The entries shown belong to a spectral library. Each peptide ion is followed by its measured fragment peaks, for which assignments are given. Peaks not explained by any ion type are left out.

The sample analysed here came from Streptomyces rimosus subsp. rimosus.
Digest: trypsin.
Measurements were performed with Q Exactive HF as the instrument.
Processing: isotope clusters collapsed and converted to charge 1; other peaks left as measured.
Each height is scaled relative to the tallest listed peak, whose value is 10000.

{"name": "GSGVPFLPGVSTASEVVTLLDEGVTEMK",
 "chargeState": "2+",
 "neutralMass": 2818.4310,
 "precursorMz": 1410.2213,
 "peakList": {"217.134": [609, "int(PF-CO)"], "245.129": [1771, "int(PF)"], "273.156": [592, "a4"], "278.154": [320, "y2"], "301.151": [414, "b4"], "358.214": [1274, "int(PFL)"], "415.235": [340, "int(FLPG)"], "508.245": [583, "y4"], "513.270": [205, "int(PGVSTA)"], "517.279": [272, "a6"], "545.274": [453, "b6"], "611.356": [618, "int(PFLPGV)"], "630.362": [1774, "a7"], "640.346": [752, "b7-H2O"], "658.358": [1272, "b7"], "664.336": [642, "y6"], "775.372": [206, "y7-H2O"], "793.379": [859, "y7"], "908.402": [886, "y8"], "911.499": [263, "b10"], "1021.490": [1055, "y9"], "1134.575": [681, "y10"], "1334.690": [1261, "y12"], "1433.759": [685, "y13"], "1562.809": [212, "y14"], "1649.840": [600, "y15"], "1720.870": [705, "y16"], "1821.916": [715, "y17"], "1908.953": [2314, "y18"], "2008.019": [211, "y19"], "2065.057": [237, "y20"], "2144.084": [588, "y21-H2O"], "2162.085": [10000, "y21"], "2275.186": [662, "y22"], "2519.297": [253, "y24"], "2819.443": [773, "parent"]}}
Assignment confidence: confident, 99%

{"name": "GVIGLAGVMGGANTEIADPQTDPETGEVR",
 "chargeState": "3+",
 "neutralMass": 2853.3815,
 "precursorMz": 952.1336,
 "peakList": {"394.203": [300, "y7++"], "412.295": [414, "a5"], "440.281": [425, "b5"], "442.194": [1100, "int(DPQT)"], "460.253": [433, "y4"], "483.330": [345, "a6"], "511.327": [565, "b6"], "561.300": [931, "y5"], "568.352": [349, "b7"], "605.788": [591, "y11-H2O++"], "606.282": [598, "y11-NH3++"], "614.795": [1796, "y11++"], "615.293": [1946, "y11++ isotope"], "639.425": [279, "a8"], "649.407": [285, "b8-H2O"], "667.418": [930, "b8"], "690.341": [280, "y6"], "787.396": [10000, "y7"], "798.466": [300, "b9"], "902.425": [1646, "y8"], "1003.471": [2678, "y9"], "1097.566": [331, "b13"], "1131.531": [770, "y10"], "1210.569": [652, "y11-H2O"], "1228.584": [8232, "y11"], "1309.666": [389, "b15-H2O"], "1327.667": [620, "b15"], "1343.614": [1482, "y12"], "1414.649": [1359, "y13"], "1440.759": [291, "b16"], "1527.744": [303, "y14"]}}
Assignment confidence: confident, 99%

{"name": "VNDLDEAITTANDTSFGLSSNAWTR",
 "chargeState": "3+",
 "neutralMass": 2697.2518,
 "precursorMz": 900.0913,
 "peakList": {"201.124": [358, "int(LS)"], "214.119": [781, "b2"], "229.119": [432, "int(DL)"], "230.078": [725, "int(ND)"], "245.077": [409, "int(DE)"], "276.167": [1111, "y2"], "301.115": [327, "int(AND)"], "316.115": [753, "int(DEA)"], "329.146": [2281, "b3"], "343.162": [522, "int(NDL)"], "344.144": [348, "int(DLD)"], "402.161": [440, "int(TAND)"], "429.198": [618, "int(LDEA)"], "442.231": [473, "b4"], "458.189": [689, "int(NDLD)"], "462.247": [1302, "y3"], "487.253": [344, "y9-H2O++"], "533.285": [972, "y4"], "557.258": [651, "b5"], "647.330": [1451, "y5"], "686.300": [410, "b6"], "734.360": [3862, "y6"], "740.310": [803, "b7-NH3"], "757.337": [1581, "b7"], "804.368": [595, "y7-NH3"], "821.391": [9639, "y7"], "853.393": [759, "b8-NH3"], "870.422": [1068, "b8"], "934.475": [2861, "y8"], "973.484": [328, "y9-H2O"], "974.476": [629, "y9-NH3"], "991.498": [10000, "y9"], "1121.547": [345, "y10-NH3"], "1138.568": [4707, "y10"], "1225.600": [4272, "y11"], "1326.650": [1635, "y12"], "1441.673": [909, "y13"], "1555.715": [1066, "y14"], "1626.767": [384, "y15"]}}
Assignment confidence: confident, 99%

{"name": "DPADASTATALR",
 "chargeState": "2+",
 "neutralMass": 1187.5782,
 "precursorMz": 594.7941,
 "peakList": {"86.097": [2769, "imm L/I"], "175.120": [5884, "y1"], "185.093": [6390, "a2"], "213.088": [6172, "b2"], "256.128": [784, "a3"], "258.109": [1061, "int(ADA)"], "266.113": [2680, "b3-H2O"], "284.125": [6472, "b3"], "399.152": [3724, "b4"], "460.292": [1190, "y4"], "470.189": [1286, "b5"], "531.329": [1595, "y5"], "632.374": [4013, "y6"], "719.407": [7662, "y7"], "790.443": [8496, "y8"], "905.472": [10000, "y9"], "976.510": [4152, "y10"], "1073.572": [900, "y11"]}}
Assignment confidence: confident, 99%